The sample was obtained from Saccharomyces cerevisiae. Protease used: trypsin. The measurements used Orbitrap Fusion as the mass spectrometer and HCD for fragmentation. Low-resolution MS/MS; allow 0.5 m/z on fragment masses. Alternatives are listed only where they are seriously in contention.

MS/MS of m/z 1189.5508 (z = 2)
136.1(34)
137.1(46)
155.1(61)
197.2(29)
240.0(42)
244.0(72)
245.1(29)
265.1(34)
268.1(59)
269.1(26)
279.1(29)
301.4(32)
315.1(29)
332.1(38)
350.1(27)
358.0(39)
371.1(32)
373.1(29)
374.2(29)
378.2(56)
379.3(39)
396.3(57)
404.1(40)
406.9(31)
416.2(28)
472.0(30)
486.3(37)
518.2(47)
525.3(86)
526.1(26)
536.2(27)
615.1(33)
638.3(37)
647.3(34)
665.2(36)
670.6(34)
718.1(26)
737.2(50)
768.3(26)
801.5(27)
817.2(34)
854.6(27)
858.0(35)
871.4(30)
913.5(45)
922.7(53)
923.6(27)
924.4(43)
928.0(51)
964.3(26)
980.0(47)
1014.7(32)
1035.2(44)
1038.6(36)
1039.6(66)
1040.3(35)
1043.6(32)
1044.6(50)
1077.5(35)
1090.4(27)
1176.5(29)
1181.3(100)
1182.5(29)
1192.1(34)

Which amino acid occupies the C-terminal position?
Lysine, K.

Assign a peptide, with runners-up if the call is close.
EYGADELFDYHDADVIEQIK[Label:13C(6)15N(2)]
Probability correct: 0.99

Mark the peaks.
Y immonium at 136.1, y1 at 155.1, a2 at 265.1, y2 at 268.1, b3-18 at 332.1, b3 at 350.1, y3-18 at 378.2, y3 at 396.3, y4 at 525.3, y4 iso1 at 526.1, b5 at 536.2, y5 at 638.3, b6 at 665.2, y9 at 1038.6, b9 at 1040.3, y18^2+ at 1043.6

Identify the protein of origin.
Uncharacterized protein YNL134C (YNL134C, P53912), residues 218 to 237.